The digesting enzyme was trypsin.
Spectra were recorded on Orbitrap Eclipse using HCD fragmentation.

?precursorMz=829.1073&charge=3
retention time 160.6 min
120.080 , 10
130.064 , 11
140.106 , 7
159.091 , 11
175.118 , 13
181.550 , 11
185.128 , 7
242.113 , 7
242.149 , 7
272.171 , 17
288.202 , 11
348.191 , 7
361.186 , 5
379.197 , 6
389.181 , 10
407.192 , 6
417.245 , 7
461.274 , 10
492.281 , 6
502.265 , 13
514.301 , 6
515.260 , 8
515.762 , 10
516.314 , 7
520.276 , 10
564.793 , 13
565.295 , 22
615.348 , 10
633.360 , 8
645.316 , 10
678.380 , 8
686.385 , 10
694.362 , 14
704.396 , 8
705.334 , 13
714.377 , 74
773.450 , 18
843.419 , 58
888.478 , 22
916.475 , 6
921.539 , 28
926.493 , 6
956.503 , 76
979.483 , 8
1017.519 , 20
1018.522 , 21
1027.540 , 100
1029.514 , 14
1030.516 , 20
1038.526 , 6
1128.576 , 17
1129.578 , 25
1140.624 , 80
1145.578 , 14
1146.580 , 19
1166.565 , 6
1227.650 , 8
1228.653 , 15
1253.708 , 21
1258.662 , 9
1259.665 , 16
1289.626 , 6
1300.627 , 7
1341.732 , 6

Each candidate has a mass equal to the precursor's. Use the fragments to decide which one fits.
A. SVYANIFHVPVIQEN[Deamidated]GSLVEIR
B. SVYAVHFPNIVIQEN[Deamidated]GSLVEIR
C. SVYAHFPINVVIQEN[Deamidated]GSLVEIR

Candidate C.

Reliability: 99%
Assignments:
| m/z | ion |
|---|---|
| 120.080 | imm F |
| 175.118 | y1 |
| 288.202 | y2 |
| 417.245 | y3 |
| 515.260 | b9 2+ |
| 515.762 | b9 2+ isotope |
| 516.314 | y4 |
| 564.793 | b10 2+ |
| 705.334 | b6 |
| 773.450 | y7 |
| 888.478 | y8 |
| 1017.519 | y9 |
| 1018.522 | y9 isotope |
| 1029.514 | b9 |
| 1128.576 | b10 |
| 1145.578 | y10 |
| 1146.580 | y10 isotope |
| 1227.650 | b11 |
| 1258.662 | y11 |